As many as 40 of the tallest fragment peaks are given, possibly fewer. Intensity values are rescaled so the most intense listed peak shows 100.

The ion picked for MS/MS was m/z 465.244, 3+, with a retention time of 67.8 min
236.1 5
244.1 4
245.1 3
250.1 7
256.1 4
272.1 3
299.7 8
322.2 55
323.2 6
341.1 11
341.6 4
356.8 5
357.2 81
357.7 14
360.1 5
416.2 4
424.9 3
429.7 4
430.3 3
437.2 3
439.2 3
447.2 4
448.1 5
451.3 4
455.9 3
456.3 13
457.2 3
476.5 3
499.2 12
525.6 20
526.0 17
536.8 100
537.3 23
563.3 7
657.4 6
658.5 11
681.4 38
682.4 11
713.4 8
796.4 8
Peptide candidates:
1) (tmtpro)-GHVDPFDFR (confidence 0.99)
PTMs: a TMTpro tag on the N-terminus; Elemental formula: C58[13C]7H93N15[15N]2O17; Monoisotopic mass: 1392.7111 Da; Share of listed intensity explained: 65%; Bond coverage: 5 of 8; Neutral mass: 1392.710 Da; Specificity: one end was not made by the enzyme; Order taken from the database: G1-H2, P5-F6, F8-R9
Ions assigned:
236.1 5 unassigned
244.1 4 unassigned
245.1 3 unassigned
250.1 7 b2++
256.1 4 unassigned
272.1 3 unassigned
299.7 8 b3++
322.2 55 y2
323.2 6 unassigned
341.1 11 y5++
341.6 4 unassigned
356.8 5 unassigned
357.2 81 b4++
357.7 14 unassigned
360.1 5 unassigned
416.2 4 unassigned
424.9 3 unassigned
429.7 4 unassigned
430.3 3 unassigned
437.2 3 y3
439.2 3 unassigned
447.2 4 unassigned
448.1 5 y7++
451.3 4 unassigned
455.9 3 unassigned
456.3 13 unassigned
457.2 3 unassigned
476.5 3 unassigned
499.2 12 b2
525.6 20 unassigned
526.0 17 unassigned
536.8 100 b7++
537.3 23 unassigned
563.3 7 unassigned
657.4 6 unassigned
658.5 11 unassigned
681.4 38 y5
682.4 11 y5 iso1
713.4 8 b4
796.4 8 y6

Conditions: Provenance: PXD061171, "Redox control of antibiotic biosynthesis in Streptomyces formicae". Sample: Streptomyces formicae. Experimental condition: material: whole-cell biomass; medium: SFM agar; time: 5 days growth. Enzyme used for proteolysis: trypsin. The spectra come from Orbitrap Eclipse, and fragmentation was by CID. The fragment scans are low resolution (about ±0.5 m/z).